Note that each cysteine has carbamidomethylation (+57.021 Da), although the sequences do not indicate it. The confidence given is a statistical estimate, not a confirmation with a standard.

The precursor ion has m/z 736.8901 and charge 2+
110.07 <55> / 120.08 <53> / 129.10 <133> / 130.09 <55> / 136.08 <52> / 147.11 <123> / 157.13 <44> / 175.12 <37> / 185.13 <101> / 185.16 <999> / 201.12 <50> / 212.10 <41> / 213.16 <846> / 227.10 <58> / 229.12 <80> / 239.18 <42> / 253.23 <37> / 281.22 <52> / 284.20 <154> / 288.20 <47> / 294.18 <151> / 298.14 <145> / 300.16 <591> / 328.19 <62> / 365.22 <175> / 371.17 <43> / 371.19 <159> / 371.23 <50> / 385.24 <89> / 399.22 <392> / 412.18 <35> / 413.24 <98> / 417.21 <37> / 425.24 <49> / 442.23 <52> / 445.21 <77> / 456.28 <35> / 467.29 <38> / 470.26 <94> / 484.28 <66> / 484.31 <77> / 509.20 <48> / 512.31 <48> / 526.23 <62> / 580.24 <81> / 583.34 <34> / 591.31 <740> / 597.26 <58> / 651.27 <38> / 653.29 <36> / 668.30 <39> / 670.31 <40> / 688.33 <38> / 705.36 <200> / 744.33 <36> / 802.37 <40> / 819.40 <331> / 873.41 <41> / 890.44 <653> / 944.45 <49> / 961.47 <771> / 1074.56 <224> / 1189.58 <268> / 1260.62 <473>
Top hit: VLADLAANNPEAFK
Posterior probability: 0.99
Alternatives: n/a
Elemental formula: C66H105N17O21
Calculated mass: 1471.7671 Da
Precursor error: -1.0 ppm
Share of listed intensity explained: 87%
Cleavages seen: 11 of 13
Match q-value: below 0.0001
Source protein: Large ribosomal subunit protein bL20 (prlT, A0A0H5B4H1)
Protein's organism: Prevotella intermedia
Precursor neutral mass: 1471.766 Da
Stretches of unproven order: V1-L2, P10-E11
Fragment matches: 147.11 y1 | 294.18 y2 | 365.22 y3 | 591.31 y5 | 705.36 y6 | 819.40 y7 | 890.44 y8 | 961.47 y9 | 1074.56 y10 | 1189.58 y11 | 1260.62 y12 | 213.16 b2 | 284.20 b3 | 399.22 b4 | 512.31 b5 | 583.34 b6 | 129.10 y1-H2O | 130.09 y1-NH3 | 688.33 y6-NH3 | 802.37 y7-NH3 | 873.41 y8-NH3 | 944.45 y9-NH3 | 185.16 a2 | 371.23 a4 | 484.31 a5 | 157.13 LA-CO internal | 185.13 LA internal | 201.12 DL-CO internal | 212.10 NP internal | 227.10 PE internal | 229.12 DL internal | 298.14 PEA internal | 300.16 LAD internal | 371.17 AANN internal | 371.19 ADLA internal | 412.18 NPEA internal | 413.24 LADL internal | 445.21 PEAF internal | 120.08 Imm-F

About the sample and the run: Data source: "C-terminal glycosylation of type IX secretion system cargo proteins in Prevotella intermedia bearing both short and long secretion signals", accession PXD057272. Species: Prevotella intermedia ATCC 25611 = DSM 20706. The proteins had been digested by trypsin. The mass spectrometer was Orbitrap Fusion Lumos.